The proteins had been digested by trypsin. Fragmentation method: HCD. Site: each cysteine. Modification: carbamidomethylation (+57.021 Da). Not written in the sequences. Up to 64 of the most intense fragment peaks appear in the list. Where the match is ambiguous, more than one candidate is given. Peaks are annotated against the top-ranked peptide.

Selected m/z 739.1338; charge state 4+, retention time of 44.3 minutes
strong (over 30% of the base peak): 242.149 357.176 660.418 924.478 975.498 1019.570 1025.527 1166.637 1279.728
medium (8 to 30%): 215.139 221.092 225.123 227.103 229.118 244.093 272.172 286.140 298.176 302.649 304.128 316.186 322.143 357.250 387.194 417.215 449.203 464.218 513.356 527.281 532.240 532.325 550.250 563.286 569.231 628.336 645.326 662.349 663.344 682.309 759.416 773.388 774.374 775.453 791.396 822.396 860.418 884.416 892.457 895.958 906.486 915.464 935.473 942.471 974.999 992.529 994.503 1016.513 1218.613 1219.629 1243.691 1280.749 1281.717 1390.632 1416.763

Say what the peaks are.
- 215.139: TI internal
- 221.092: GY internal
- 225.123: b2-NH3
- 229.118: DL internal
- 242.149: b2
- 244.093: QD internal
- 286.140: DLG internal
- 298.176: TIT-H2O internal
- 316.186: TIT internal
- 357.176: b3
- 357.250: y3
- 449.203: DLGY internal
- 513.356: y4
- 527.281: b5
- 660.418: y5
- 759.416: y12++
- 773.388: b7-H2O
- 774.374: b7-NH3
- 775.453: y6
- 791.396: b7
- 895.958: y15++
- 906.486: y7
- 915.464: y16-H2O++
- 924.478: y16++
- 974.999: y17++
- 975.498: y17++ 13C
- 1016.513: y18-H2O++
- 1019.570: y8
- 1025.527: y18++
- 1166.637: y9
- 1279.728: y10
- 1416.763: y11

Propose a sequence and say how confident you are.
LQDLGYTITTGGTDTHLFLMDFRPLK
Confidence: very high
Other candidates: none found

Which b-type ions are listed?
b2, b3, b5 and b7.

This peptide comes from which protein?
Serine hydroxymethyltransferase (EmuJ_000376600, A0A068Y2I8), residues 339 to 364.

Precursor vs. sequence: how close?
By calculation the m/z is 739.1337, which means an error of +0.2 ppm.